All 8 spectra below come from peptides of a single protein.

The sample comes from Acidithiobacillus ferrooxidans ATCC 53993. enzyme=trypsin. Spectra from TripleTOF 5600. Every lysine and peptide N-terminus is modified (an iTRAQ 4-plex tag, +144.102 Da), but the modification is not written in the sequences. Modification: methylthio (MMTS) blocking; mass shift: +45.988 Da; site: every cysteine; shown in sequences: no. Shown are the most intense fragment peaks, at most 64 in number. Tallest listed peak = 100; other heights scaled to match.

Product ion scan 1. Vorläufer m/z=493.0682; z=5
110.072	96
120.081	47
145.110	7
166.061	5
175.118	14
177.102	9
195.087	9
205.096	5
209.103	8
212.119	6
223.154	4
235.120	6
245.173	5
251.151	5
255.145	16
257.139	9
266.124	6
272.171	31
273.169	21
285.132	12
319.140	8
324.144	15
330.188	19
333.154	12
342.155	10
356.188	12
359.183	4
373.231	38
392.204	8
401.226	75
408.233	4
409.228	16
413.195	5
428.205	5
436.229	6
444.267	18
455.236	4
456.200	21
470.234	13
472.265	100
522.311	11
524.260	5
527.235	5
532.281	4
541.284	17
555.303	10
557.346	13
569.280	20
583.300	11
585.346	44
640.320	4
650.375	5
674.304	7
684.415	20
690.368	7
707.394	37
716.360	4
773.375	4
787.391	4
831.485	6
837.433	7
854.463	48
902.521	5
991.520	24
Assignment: QGAALVFAHGFNIHFGQIHPR - firm
Interpreted peaks:
- y1, 175.118
- y2, 272.171
- y3, 409.228
- y4, 522.311
- y5, 650.375
- y6, 707.394
- y7, 854.463
- y8, 991.520
- b1, 273.169
- b2, 330.188
- b3, 401.226
- b4, 472.265
- b5, 585.346
- b6, 684.415
- b7, 831.485
- b8, 902.521
- y2-NH3, 255.145
- y3-NH3, 392.204
- y6-NH3, 690.368
- y7-NH3, 837.433
- b4-NH3, 455.236
- a1, 245.173
- a3, 373.231
- a4, 444.267
- internal-GF-CO, 177.102
- internal-HG, 195.087
- internal-GF, 205.096
- internal-AH, 209.103
- internal-IH-CO, 223.154
- internal-HP, 235.120
- internal-IH, 251.151
- internal-HF-CO, 257.139
- internal-AHG, 266.124
- internal-HF, 285.132
- internal-GFN, 319.140
- internal-FGQ, 333.154
- internal-HGF, 342.155
- internal-FAHG, 413.195
- internal-GQIH, 436.229
- internal-HGFN, 456.200
- imm H, 110.072
- imm F, 120.081
- tag ion, 145.110

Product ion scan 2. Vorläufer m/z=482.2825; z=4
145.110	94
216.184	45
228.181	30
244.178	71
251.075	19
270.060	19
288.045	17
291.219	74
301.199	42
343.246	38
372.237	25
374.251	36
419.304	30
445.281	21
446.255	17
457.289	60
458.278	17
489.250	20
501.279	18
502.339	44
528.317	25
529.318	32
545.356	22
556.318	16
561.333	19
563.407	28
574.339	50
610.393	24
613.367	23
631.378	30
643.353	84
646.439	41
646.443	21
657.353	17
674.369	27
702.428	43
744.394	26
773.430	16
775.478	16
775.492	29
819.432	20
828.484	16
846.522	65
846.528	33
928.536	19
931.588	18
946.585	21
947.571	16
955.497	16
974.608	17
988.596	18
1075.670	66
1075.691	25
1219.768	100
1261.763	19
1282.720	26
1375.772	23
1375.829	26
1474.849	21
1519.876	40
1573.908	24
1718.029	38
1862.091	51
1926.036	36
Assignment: VVNADTKAEM[Oxidation]KK - firm
Interpreted peaks:
- y1, 291.219
- y2, 563.407
- b1, 244.178
- b2, 343.246
- b3, 457.289
- b4, 528.317
- b5, 643.353
- b6, 744.394
- y4-CH4SO, 775.492
- y5-CH4SO, 846.528
- y7-CH4SO, 1219.768
- y10-CH4SO, 1519.876
- a1, 216.184
- tag ion, 145.110

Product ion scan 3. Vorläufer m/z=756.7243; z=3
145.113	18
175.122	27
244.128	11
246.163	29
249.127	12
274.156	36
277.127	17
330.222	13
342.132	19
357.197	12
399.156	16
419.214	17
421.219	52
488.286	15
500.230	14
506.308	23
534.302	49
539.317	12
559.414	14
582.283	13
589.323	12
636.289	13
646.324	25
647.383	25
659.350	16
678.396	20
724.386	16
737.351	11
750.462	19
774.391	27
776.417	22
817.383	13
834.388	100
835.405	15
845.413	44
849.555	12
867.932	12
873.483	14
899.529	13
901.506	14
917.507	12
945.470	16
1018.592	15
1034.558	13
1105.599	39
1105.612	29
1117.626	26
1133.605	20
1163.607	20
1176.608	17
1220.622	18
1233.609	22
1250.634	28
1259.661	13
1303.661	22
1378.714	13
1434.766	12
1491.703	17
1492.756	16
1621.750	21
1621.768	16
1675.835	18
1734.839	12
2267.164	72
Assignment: EFILENQSGKPTMQAMR - firm
Interpreted peaks:
- y1, 175.122
- y5, 636.289
- y6, 737.351
- y7, 834.388
- y9, 1163.607
- y10, 1250.634
- y11, 1378.714
- y12, 1492.756
- y13, 1621.768
- y14, 1734.839
- y14^2, 867.932
- b1, 274.156
- b2, 421.219
- b3, 534.302
- b4, 647.383
- b5, 776.417
- b10, 1434.766
- y7-NH3, 817.383
- y10-NH3, 1233.609
- a3, 506.308

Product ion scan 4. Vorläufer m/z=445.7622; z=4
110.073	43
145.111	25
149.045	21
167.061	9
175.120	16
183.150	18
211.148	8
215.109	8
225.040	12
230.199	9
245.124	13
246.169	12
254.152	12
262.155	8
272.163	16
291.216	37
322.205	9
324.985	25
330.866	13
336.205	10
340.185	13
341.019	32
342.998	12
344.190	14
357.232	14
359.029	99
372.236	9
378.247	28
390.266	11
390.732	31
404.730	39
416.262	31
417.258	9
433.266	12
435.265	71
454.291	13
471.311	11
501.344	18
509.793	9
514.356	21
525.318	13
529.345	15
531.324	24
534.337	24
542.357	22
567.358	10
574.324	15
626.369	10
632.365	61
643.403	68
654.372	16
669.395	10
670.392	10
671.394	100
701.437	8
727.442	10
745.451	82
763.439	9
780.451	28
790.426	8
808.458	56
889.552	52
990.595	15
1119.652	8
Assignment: RIGAEHPIEVVGSK - firm
Interpreted peaks:
- y1, 291.216
- y2, 378.247
- y3, 435.265
- y4, 534.337
- b3, 471.311
- b4, 542.357
- b5, 671.394
- b5^2, 336.205
- b6, 808.458
- b6^2, 404.730
- b8^2, 509.793
- b9^2, 574.324
- y3-H2O, 417.258
- b3-NH3, 454.291
- b4-NH3, 525.318
- b5-NH3, 654.372
- a4, 514.356
- a5, 643.403
- internal-PIE, 340.185
- imm H, 110.073
- tag ion, 145.111

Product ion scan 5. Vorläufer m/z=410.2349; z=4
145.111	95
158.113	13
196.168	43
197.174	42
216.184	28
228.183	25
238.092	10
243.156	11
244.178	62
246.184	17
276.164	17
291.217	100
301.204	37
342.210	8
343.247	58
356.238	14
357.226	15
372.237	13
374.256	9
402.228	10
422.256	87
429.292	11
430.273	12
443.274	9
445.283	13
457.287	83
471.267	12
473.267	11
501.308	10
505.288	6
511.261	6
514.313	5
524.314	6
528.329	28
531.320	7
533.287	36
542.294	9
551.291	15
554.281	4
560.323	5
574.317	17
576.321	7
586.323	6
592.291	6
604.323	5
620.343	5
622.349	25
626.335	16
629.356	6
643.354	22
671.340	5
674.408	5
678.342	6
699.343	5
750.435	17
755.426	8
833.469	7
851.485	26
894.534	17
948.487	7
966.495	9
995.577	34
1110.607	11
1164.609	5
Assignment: VVNADTKAEMK - firm
Interpreted peaks:
- y1, 291.217
- y2, 422.256
- y5, 894.534
- y6, 995.577
- y7, 1110.607
- b1, 244.178
- b2, 343.247
- b3, 457.287
- b4, 528.329
- b5, 643.354
- y3-H2O, 533.287
- y4-H2O, 604.323
- y8-NH3, 1164.609
- a1, 216.184
- a3, 429.292
- internal-TK, 374.256
- tag ion, 145.111

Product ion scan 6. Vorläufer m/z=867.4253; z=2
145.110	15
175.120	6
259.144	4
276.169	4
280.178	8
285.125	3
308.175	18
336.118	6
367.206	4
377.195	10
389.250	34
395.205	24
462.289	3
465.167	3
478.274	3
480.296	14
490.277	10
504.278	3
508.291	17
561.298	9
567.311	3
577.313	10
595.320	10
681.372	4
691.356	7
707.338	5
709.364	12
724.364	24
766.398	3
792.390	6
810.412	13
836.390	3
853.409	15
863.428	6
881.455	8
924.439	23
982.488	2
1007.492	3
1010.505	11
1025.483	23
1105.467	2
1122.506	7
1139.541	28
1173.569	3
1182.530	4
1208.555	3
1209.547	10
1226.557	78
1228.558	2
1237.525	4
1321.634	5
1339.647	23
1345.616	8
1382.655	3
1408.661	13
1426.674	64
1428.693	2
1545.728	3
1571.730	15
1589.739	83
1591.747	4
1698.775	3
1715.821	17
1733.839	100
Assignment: YSISNTAEYGDLTR - firm
Interpreted peaks:
- y1, 175.120
- y2, 276.169
- y3, 389.250
- y4, 504.278
- y5, 561.298
- y6, 724.364
- y7, 853.409
- y8, 924.439
- y9, 1025.483
- y10, 1139.541
- y11, 1226.557
- y12, 1339.647
- y13, 1426.674
- b1, 308.175
- b2, 395.205
- b3, 508.291
- b4, 595.320
- b5, 709.364
- b6, 810.412
- b7, 881.455
- b8, 1010.505
- b9, 1173.569
- b11, 1345.616
- y2-NH3, 259.144
- y6-NH3, 707.338
- y7-NH3, 836.390
- y9-H2O, 1007.492
- y10-NH3, 1122.506
- y11-H2O, 1208.555
- y11-NH3, 1209.547
- y12-H2O, 1321.634
- y13-H2O, 1408.661
- b2-H2O, 377.195
- b3-H2O, 490.277
- b4-H2O, 577.313
- b5-H2O, 691.356
- b6-H2O, 792.390
- b7-H2O, 863.428
- a1, 280.178
- a2, 367.206
- a3, 480.296
- a5, 681.372
- parent, 1733.839
- internal-YGD, 336.118
- tag ion, 145.110

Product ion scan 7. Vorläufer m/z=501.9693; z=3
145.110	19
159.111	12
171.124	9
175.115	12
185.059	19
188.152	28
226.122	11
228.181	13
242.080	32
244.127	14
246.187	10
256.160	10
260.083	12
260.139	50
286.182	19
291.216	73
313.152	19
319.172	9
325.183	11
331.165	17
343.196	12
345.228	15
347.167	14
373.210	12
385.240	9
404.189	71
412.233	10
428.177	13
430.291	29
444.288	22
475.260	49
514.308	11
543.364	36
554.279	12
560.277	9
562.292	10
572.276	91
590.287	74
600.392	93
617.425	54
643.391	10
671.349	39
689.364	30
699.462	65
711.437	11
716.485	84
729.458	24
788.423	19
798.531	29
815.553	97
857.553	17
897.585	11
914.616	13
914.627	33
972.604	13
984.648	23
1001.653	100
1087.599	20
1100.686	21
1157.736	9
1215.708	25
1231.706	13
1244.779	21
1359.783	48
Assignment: DSGVSVVVGLRK - firm
Interpreted peaks:
- y1, 291.216
- y4, 617.425
- y5, 716.485
- y6, 815.553
- y7, 914.627
- y8, 1001.653
- y10, 1157.736
- y11, 1244.779
- b1, 260.139
- b2, 347.167
- b3, 404.189
- b5, 590.287
- b6, 689.364
- b7, 788.423
- y2-NH3, 430.291
- y3-NH3, 543.364
- y4-NH3, 600.392
- y5-NH3, 699.462
- y6-NH3, 798.531
- y7-NH3, 897.585
- y8-NH3, 984.648
- b5-H2O, 572.276
- b6-H2O, 671.349
- a2, 319.172
- a5, 562.292
- internal-SGV, 244.127
- internal-GVSV, 343.196
- internal-VSVV, 385.240
- tag ion, 145.110

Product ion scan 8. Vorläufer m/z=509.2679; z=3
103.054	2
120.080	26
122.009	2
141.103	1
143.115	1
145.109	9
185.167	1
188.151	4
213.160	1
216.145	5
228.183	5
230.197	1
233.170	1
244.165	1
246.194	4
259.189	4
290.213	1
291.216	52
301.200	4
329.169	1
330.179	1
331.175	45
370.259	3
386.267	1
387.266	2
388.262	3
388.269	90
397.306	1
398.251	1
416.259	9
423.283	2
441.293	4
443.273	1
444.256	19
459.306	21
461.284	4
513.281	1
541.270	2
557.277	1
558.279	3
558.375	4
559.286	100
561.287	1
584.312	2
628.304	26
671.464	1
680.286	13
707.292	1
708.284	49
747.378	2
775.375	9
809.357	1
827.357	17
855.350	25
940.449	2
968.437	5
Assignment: ADLDCFLVAPK - firm
Interpreted peaks:
- y1, 291.216
- y2, 388.269
- y3, 459.306
- y4, 558.375
- y5, 671.464
- b1, 216.145
- b2, 331.175
- b3, 444.256
- b4, 559.286
- b5, 708.284
- b6, 855.350
- b7, 968.437
- y2-H2O, 370.259
- y3-H2O, 441.293
- a1, 188.151
- a3, 416.259
- a5, 680.286
- a6, 827.357
- internal-LV-CO, 185.167
- internal-LV, 213.160
- imm F, 120.080
- tag ion, 145.109

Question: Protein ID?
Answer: Ketol-acid reductoisomerase (NADP(+)) (ilvC, B5EP52).

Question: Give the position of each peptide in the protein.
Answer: DSGVSVVVGLRK (37-48), QGAALVFAHGFNIHFGQIHPR (99-119), ADLDCFLVAPK (120-130), YSISNTAEYGDLTR (248-261), VVNADTKAEMK (265-275), VVNADTKAEMKK (265-276), EFILENQSGKPTMQAMR (289-305), RIGAEHPIEVVGSK (306-319).

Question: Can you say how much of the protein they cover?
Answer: 30%, that is 101 of 338 residues.